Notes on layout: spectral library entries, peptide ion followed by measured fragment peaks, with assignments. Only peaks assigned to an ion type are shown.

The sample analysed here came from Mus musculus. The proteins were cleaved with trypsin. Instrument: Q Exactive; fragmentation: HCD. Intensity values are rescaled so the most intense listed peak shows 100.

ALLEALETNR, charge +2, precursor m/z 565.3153
157.13 96 a2
158.09 16 y1-NH3
175.12 100 y1
185.13 87 b2
298.21 16 b3
314.17 22 internal LEA
373.18 9 y3-NH3
390.21 25 y3
519.25 32 y4
632.34 41 y5
703.37 81 y6
814.40 11 y7-H2O
832.42 70 y7
945.50 41 y8
Est. probability: 99%

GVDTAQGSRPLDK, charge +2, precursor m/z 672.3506
129.10 100 a2
130.09 23 y1-NH3
147.11 36 y1
157.10 29 b2
262.14 13 y2
272.12 21 b3
326.17 4 internal PLD
355.16 7 b4-H2O
373.17 13 b4
426.20 7 b5-H2O
444.21 8 b5
472.28 14 y4
536.79 4 y10^2
594.30 6 y11^2
628.38 4 y5
715.41 10 y6
772.43 44 y7
844.43 4 a9
872.41 7 b9
882.48 5 y8-H2O
883.46 11 y8-NH3
900.49 33 y8
951.46 9 b10-H2O
971.53 24 y9
1072.57 12 y10
1197.58 6 b12
Est. probability: 99%

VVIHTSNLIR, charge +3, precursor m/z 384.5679
157.11 2 y1-H2O
158.09 6 y1-NH3
171.15 11 a2
175.12 100 y1
199.14 1 b2
223.15 2 internal IH-CO
239.11 4 internal HT
251.15 9 internal IH
271.18 3 y2-NH3
288.20 2 y2
350.22 3 internal VIH
401.29 1 y3
416.21 1 internal TSNL
515.33 2 y4
602.36 4 y5
685.40 1 y6-H2O
703.41 12 y6
840.48 3 y7
Est. probability: 99%

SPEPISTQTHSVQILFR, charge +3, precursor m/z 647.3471
120.08 100 F immonium
157.10 28 a2
175.12 10 y1
185.09 24 b2
314.13 9 b3
322.19 3 y2
435.27 4 y3
524.26 7 b5
548.36 3 y4
676.42 6 y5
708.89 4 y12^2
709.39 4 y12^2 iso1
775.49 6 y6
813.95 4 y14^2
862.52 12 y7
999.58 9 y8
1100.62 8 y9
1416.75 3 y12
Est. probability: 99%

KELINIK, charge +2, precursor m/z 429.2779
129.10 100 y1-H2O
130.09 47 y1-NH3
147.11 55 y1
240.13 10 b2-H2O
241.12 6 b2-NH3
244.17 9 y4^2
258.14 15 b2
260.20 19 y2
354.21 5 b3-NH3
357.21 9 y3-NH3
371.23 8 b3
374.24 21 y3
420.76 6 prec-NH3^2
487.33 9 y4
581.33 11 b5-NH3
598.36 11 b5
600.41 19 y5
711.45 8 b6
729.45 20 y6
Est. probability: 98%

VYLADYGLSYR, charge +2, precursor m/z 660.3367
136.08 100 Y immonium
157.13 9 internal LA-CO
158.09 7 y1-NH3
171.11 4 internal GL
173.13 5 internal LS-CO
175.12 25 y1
185.13 10 internal LA
201.12 5 internal LS
235.14 71 a2
249.16 9 internal YL-CO
251.10 4 internal SY
263.14 45 b2
277.15 5 internal YL
300.16 7 internal LAD
321.16 11 y2-NH3
338.18 5 y2
376.23 5 b3
408.19 4 y3-NH3
425.21 6 y3
595.32 15 y5
758.38 36 y6
873.41 19 y7
944.45 32 y8
1057.53 28 y9
1220.60 4 y10
Est. probability: 99%